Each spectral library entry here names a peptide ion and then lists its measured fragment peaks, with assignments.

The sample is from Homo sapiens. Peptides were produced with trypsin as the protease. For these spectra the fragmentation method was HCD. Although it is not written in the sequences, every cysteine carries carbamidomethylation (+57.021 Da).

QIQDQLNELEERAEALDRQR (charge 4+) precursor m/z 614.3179
101.072 [14] "a1"
102.056 [2] "E immonium"
120.081 [2]
129.067 [9]
129.103 [4]
130.087 [3]
133.062 [2]
140.095 [2]
141.103 [4]
147.114 [6]
148.061 [3]
168.090 [5]
169.098 [4]
169.135 [3]
175.120 [4] "y1"
181.062 [2]
185.093 [2]
196.146 [16]
197.130 [29]
201.125 [2]
213.161 [2]
214.156 [22] "a2"
224.140 [8] "b2-18"
225.124 [8] "b2-17"
226.083 [3]
227.067 [5]
230.144 [21] "y3^2+"
242.151 [8] "b2"
244.094 [11] "int(QD)"
260.198 [2]
261.145 [3]
298.143 [2]
303.178 [2] "y2"
341.068 [2]
352.202 [3] "b3-18"
353.184 [9] "b3-17"
355.126 [6]
372.209 [2] "y9^3+"
379.719 [13] "y6^2+"
415.224 [6] "y10^3+"
458.237 [2] "y11^3+"
459.283 [2] "y3"
467.228 [4] "b4-18"
468.213 [5] "b4-17"
495.933 [11] "y12^3+"
528.277 [2] "int(LEER)"
532.945 [3]
538.948 [6] "y13^3+"
545.273 [4]
545.523 [3]
549.529 [10]
549.779 [8]
557.285 [2] "y4-17"
557.809 [2] "y9^2+"
564.949 [2]
565.955 [3]
570.952 [5]
571.285 [8]
576.962 [29] "y14^3+"
580.290 [2]
580.623 [3]
585.305 [3]
595.292 [2] "b5-18"
598.781 [2]
605.312 [2]
605.558 [5]
605.809 [5]
609.814 [100] "precursor-18^4+"
610.065 [72] "precursor-17^4+"
622.329 [2] "y10^2+"
630.424 [4]
645.996 [3]
651.384 [3]
651.669 [19]
657.342 [23] "y16^3+"
669.339 [4]
678.339 [4] "y11-17^2+"
684.340 [2]
689.682 [2]
690.010 [4]
695.686 [36] "y17^3+"
726.695 [4]
727.024 [7]
732.368 [9]
732.697 [32]
734.381 [3]
734.883 [4] "y12-17^2+"
738.372 [31] "y18^3+"
742.031 [2]
743.397 [2] "y12^2+"
776.066 [2] "y19^3+"
786.888 [2]
793.909 [2]
799.409 [3] "y13-17^2+"
807.923 [2] "y13^2+"
829.427 [4]
856.426 [5] "y14-17^2+"
864.939 [4] "y14^2+"
912.978 [3]
921.479 [3] "y15^2+"
Confidence: firm

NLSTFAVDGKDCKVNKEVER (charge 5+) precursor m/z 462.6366
100.646 [2]
101.072 [2]
102.056 [10] "E immonium"
110.072 [3]
116.071 [7]
120.081 [57] "F immonium"
127.595 [2]
129.066 [2]
129.102 [56]
130.086 [8]
136.076 [12]
141.103 [2]
143.081 [2]
143.118 [12]
147.112 [3]
149.045 [9]
155.118 [6]
158.092 [2] "y1-17"
161.093 [3]
167.056 [4]
167.745 [2]
169.097 [2]
175.119 [16] "y1"
183.113 [6]
186.124 [3]
197.128 [3]
199.181 [3]
200.140 [16] "a2"
201.123 [3]
209.091 [2]
219.112 [2]
221.129 [3]
223.065 [2]
225.044 [3]
225.124 [2]
234.145 [2]
239.097 [2]
240.096 [2]
240.134 [2]
243.134 [2]
258.144 [3]
276.154 [2]
290.150 [2]
318.146 [2]
341.018 [18]
350.194 [2]
359.029 [100]
389.234 [2]
403.230 [6] "y3"
420.234 [2]
429.089 [42]
445.120 [3]
456.590 [3]
479.229 [2]
481.277 [2]
487.919 [7] "y12^3+"
500.270 [2]
513.934 [2]
521.243 [2]
526.264 [9] "y13^3+"
532.270 [8] "y4"
559.286 [3] "y14^3+"
561.297 [2]
562.256 [9]
581.303 [2] "y9^2+"
589.812 [2]
605.326 [4]
615.291 [2]
638.819 [3] "y10^2+"
648.303 [2]
660.362 [3] "y5"
731.373 [2] "y12^2+"
731.880 [3] "y12^2+ isotope"
757.375 [2] "y6-17"
767.354 [2]
774.402 [9] "y6"
788.887 [3] "y13^2+"
838.444 [2]
873.476 [6] "y7"
1002.525 [2]
1510.434 [2]
1954.406 [2]
2367.465 [2]
Confidence: firm